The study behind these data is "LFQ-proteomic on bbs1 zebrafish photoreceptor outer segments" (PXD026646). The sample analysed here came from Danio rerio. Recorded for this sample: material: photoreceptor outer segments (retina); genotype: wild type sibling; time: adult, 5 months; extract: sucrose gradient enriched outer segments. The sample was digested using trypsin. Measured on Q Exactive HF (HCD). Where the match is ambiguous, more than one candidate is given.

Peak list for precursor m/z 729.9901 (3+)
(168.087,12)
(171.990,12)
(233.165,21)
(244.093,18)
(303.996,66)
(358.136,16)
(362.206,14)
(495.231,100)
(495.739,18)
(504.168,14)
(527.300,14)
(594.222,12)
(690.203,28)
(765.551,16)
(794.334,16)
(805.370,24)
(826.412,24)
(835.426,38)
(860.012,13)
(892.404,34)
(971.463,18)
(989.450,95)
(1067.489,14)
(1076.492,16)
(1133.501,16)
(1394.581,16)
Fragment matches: 362.206 = y3 +SQK, 805.370 = y7, 892.404 = y8 +S, 989.450 = y9 +P, 495.231 = y9++, 1076.492 = y10 +S, 1133.501 = y11 +G, 594.222 = b5, 794.334 = b7 +SI
Proposed peptide: GM(ox)EM(ox)LSINFGSPSAQEDSQK
Probability: 0.90
Other possibilities: nothing close
Precursor mass error: +1.1 ppm; Intensity explained: 48%; Bond coverage: 8 of 19; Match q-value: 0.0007; Protein match: Guanine nucleotide-binding protein G(T) subunit alpha-2 isoform X1 (gnat2, A0AC58G638); Species: Danio rerio